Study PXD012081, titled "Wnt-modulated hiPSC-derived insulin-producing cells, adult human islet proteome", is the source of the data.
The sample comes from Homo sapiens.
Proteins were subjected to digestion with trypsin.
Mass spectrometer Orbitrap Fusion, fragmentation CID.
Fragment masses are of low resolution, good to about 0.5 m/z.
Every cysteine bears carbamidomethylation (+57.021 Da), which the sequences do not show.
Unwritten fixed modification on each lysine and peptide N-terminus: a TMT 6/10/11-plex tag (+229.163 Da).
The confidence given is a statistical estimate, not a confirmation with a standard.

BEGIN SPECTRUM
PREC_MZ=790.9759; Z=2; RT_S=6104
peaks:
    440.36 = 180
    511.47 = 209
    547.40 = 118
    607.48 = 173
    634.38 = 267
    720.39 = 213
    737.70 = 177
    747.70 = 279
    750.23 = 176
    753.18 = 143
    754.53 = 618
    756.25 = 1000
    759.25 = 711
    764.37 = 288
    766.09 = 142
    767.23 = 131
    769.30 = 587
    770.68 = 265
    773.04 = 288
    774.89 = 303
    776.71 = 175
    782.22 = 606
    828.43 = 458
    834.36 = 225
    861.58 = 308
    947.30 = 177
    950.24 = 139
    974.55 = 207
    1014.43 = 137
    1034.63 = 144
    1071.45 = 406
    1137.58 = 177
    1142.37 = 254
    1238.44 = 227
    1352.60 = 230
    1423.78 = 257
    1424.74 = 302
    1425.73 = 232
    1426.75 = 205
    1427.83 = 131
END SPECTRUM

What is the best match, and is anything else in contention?
  LTYLNLSGNK, firm

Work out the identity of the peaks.
y3: 547.40
b3: 607.48
y4: 634.38
b4: 720.39
precursor-H2O++: 782.22
b5: 834.36
y6: 861.58
b6: 947.30
y7: 974.55
b7: 1034.63
y8: 1137.58
y9: 1238.44

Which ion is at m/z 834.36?
That's b5 at m/z 834.36, in other words the first 5 residues (LTYLN), charge 1+.

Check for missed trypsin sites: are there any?
No site was missed.

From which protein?
Acidic leucine-rich nuclear phosphoprotein 32 family member E (ANP32E, Q9BTT0), residues 90 to 99.

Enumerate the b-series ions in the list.
b3, b4, b5, b6 and b7.